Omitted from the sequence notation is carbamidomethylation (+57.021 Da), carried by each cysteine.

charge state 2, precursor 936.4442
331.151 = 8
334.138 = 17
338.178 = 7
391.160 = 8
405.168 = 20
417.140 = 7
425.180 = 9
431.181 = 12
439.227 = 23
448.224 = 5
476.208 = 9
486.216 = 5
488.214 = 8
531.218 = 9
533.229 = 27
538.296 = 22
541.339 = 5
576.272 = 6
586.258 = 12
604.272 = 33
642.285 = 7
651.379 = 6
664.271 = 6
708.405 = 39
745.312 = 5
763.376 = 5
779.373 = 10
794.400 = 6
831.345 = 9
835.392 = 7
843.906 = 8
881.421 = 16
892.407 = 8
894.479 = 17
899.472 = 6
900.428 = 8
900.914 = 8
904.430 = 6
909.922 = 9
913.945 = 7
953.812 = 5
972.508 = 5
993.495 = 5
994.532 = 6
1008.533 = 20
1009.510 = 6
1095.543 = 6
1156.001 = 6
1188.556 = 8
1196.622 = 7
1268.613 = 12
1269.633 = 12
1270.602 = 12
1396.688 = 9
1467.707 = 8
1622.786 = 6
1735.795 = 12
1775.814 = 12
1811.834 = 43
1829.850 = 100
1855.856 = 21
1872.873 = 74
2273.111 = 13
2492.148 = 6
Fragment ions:
ion	m/z
y2	338.18
y3	439.23
y4	538.30
y5	651.38
y6	708.41
y7	894.48
y8	1008.53
y10	1268.61
y12	1396.69
y13	1467.71
y16^2	900.91
b3	334.14
b5	476.21
b6	533.23
b7	604.27
y16-NH3^2	892.41
b7-H2O	586.26
a7	576.27
Best hit: ADFAAGAMENWGLVTYR - 0.99
Modified residues: none; Chemical formula: C84H122N22O25S; Calculated monoisotopic mass: 1870.8672 Da; Cleavages seen: 13 of 16; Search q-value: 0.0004; Protein match: Puromycin-sensitive aminopeptidase (Npepps, Q11011); Residues: 312-328; Protein's organism: Mus musculus; Neutral mass: 1870.874 Da; Specificity: one end was not made by the enzyme

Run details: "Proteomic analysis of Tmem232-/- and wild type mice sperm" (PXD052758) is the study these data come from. Sample from Mus musculus. Conditions of this sample: material: sperm from caudal epididymis; time: 8 weeks old; multiplexed genotypes: Tmem232 knockout and wild type. Proteins were cut into peptides with trypsin. For these measurements the instrument was timsTOF Pro. Multiply charged fragments may be listed at their singly charged m/z, since the data were charge-deconvoluted.